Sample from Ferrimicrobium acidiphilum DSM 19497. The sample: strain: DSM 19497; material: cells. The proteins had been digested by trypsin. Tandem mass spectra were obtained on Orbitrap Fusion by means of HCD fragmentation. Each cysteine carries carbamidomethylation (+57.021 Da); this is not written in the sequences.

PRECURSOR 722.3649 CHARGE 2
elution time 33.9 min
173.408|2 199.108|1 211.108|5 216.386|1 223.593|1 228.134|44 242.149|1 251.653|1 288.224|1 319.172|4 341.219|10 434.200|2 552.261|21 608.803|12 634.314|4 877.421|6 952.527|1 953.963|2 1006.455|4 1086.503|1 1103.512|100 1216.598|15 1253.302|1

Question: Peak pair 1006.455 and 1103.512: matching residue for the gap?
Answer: That is a gap of 97.057, so it matches proline (P) (residue mass 97.053).

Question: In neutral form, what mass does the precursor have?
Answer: (m/z − 1.00728) × 2 = 1442.715 Da.

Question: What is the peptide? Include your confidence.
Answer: VQIPEGWSLDGSR (secure)

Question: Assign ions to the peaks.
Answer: {"y10": 1103.512, "b2": 228.134, "y10^2": 552.261, "y11": 1216.598, "y11^2": 608.803, "b3": 341.219, "y8": 877.421, "b2-NH3": 211.108, "y3": 319.172, "y9": 1006.455, "y6": 634.314, "y4": 434.200, "internal-QI": 242.149}

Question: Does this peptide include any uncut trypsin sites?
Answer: Zero missed sites.